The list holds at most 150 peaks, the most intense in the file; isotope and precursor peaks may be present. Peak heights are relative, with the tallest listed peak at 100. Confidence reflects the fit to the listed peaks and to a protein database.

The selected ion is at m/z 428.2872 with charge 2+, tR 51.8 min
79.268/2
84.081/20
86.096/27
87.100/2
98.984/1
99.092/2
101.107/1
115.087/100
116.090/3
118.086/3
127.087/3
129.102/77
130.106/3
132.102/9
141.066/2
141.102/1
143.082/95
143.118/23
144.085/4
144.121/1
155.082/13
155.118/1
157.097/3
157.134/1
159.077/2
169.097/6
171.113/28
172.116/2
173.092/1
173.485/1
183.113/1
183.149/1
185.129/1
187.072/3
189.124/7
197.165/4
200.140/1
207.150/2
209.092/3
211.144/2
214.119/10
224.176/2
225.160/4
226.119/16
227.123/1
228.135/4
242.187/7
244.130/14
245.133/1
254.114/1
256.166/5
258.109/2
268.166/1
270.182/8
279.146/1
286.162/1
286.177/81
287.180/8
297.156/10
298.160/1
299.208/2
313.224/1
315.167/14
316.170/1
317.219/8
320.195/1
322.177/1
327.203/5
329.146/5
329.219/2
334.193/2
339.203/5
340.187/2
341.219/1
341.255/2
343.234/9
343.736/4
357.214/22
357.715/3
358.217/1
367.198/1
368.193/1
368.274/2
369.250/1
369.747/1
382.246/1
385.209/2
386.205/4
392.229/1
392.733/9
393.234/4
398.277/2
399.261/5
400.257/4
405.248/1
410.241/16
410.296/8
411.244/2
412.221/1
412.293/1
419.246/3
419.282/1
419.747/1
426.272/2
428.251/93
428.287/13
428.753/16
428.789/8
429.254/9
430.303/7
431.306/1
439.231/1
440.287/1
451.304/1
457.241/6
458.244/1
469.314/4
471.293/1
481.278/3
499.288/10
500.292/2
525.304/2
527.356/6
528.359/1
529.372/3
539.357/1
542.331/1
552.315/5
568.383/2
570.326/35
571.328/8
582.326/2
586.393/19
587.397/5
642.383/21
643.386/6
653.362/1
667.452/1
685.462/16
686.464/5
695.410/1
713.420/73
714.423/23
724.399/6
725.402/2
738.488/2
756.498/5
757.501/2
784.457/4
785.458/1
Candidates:
  VAVGVIKAV: 99%
Mods: none
Calculated mass: 854.5589 Da
Precursor mass error: +1.1 ppm
Explained intensity: 20%
Bonds covered: 8 of 8
Neutral mass: 854.560 Da
Peaks accounted for:
m/z 84.081: immonium K-NH3
m/z 86.096: immonium L/I
m/z 87.100: immonium L/I 13C
m/z 101.107: immonium K
m/z 118.086: y(1)
m/z 143.118: a(2)
m/z 144.121: a(2) 13C
m/z 171.113: b(2)
m/z 172.116: b(2) 13C
m/z 189.124: y(2)
m/z 242.187: a(3)
m/z 270.182: b(3)
m/z 299.208: y(3)-H2O
m/z 317.219: y(3)
m/z 327.203: b(4)
m/z 343.234: y(7)++
m/z 343.736: y(7)++ 13C
m/z 369.747: b(8)++
m/z 398.277: a(5)
m/z 412.293: y(4)-H2O
m/z 419.282: precursor-H2O++
m/z 426.272: b(5)
m/z 428.287: precursor++
m/z 428.789: precursor++ 13C
m/z 430.303: y(4)
m/z 431.306: y(4) 13C
m/z 529.372: y(5)
m/z 539.357: b(6)
m/z 586.393: y(6)
m/z 587.397: y(6) 13C
m/z 667.452: b(7)
m/z 685.462: y(7)
m/z 686.464: y(7) 13C
m/z 738.488: b(8)
m/z 756.498: y(8)
m/z 757.501: y(8) 13C

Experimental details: Taxonomy: Homo sapiens. The sample: run type: fraction series; strain: SK-N-MC expressing HLA-A*02:01; material: cells; health: Ewing sarcoma; treatment: interferon gamma; dose: 100 IU/mL; time: 24 h; extract: HLA class I peptides (bb7.2 immunoprecipitation); fraction: 8. Digestion protocol: none (no protease). Setup: Orbitrap Fusion, HCD.